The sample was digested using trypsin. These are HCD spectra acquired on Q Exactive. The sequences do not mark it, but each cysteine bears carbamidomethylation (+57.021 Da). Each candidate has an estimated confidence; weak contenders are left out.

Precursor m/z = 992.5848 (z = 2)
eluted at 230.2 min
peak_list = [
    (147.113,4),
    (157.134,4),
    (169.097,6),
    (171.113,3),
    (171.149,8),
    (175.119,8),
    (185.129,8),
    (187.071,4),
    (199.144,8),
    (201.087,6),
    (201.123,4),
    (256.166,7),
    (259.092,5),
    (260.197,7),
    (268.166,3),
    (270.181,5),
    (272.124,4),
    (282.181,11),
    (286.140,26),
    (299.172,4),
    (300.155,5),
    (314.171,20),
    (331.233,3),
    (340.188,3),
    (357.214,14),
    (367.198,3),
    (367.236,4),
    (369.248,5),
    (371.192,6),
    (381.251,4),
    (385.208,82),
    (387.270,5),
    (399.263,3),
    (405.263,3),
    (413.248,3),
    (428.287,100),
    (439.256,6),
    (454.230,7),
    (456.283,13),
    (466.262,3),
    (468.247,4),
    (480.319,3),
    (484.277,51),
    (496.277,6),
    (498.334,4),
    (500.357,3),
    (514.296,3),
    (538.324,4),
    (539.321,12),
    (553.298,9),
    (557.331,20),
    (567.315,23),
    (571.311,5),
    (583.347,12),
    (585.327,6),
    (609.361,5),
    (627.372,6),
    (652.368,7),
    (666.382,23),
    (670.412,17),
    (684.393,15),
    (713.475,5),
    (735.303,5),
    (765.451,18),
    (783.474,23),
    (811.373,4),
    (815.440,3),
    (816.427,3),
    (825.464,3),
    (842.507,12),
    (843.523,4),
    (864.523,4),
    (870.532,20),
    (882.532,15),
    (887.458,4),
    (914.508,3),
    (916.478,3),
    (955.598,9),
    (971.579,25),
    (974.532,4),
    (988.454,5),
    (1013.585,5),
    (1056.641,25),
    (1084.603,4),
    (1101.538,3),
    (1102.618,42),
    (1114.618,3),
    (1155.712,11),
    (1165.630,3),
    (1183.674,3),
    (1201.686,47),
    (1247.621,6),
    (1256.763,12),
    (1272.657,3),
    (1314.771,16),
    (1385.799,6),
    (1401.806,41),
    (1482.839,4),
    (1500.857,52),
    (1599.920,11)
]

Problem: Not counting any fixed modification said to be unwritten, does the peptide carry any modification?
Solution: None.

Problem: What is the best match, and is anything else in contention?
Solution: VVDAVVSLVMTSLLEPALK
Match probability: 90%

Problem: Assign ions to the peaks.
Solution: 147.113: y1; 157.134: int(AL-CO); 169.097: int(PA); 171.113: int(AV); 171.149: a2; 185.129: int(AL); 187.071: int(DA); 199.144: b2; 201.123: int(SL); 260.197: y2; 270.181: int(AVV); 282.181: int(PAL); 286.140: int(VDA); 314.171: b3; 331.233: y3; 340.188: int(LEP); 357.214: a4; 367.198: b4-H2O; 385.208: b4; 399.263: int(VVSL); 428.287: y4; 456.283: a5; 466.262: b5-H2O; 484.277: b5; 539.321: y5-H2O; 557.331: y5; 583.347: b6; 652.368: b7-H2O; 670.412: y6; 765.451: b8-H2O; 864.523: b9-H2O; 870.532: y8; 882.532: b9; 971.579: y9; 1084.603: y10-H2O; 1102.618: y10; 1114.618: b11; 1183.674: y11-H2O; 1201.686: y11; 1314.771: y12; 1401.806: y13

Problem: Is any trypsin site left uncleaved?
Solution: No missed cleavages.